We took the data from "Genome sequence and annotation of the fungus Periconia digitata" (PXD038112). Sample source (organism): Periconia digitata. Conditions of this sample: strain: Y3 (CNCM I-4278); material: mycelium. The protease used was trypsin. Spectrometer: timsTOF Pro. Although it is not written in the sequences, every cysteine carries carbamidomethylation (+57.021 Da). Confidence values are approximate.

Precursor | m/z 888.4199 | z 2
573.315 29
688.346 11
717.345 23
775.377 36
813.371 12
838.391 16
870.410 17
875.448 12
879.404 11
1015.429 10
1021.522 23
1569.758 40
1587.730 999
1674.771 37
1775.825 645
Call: TSPGPEADFVSDPLSEK 90%
Molecular formula: C77H118N18O30
Precursor mass error: -0.5 ppm
Source protein: Phospholipase (PDIGIT_LOCUS243, A0A9W4XCZ5)
Protein's organism: Periconia digitata
Observed mass: 1774.825 Da
Residues the ladder does not order: P3-G4, P5-D8, F9-V10, P13-K17
Ion assignments:
* 1587.730 = y15
* 1775.825 = precursor
* 1569.758 = y15-H2O
* 1674.771 = y16
* 775.377 = y7
* 573.315 = y5
* 717.345 = y13++
* 1021.522 = y9
* 879.404 = precursor-H2O++
* 688.346 = y6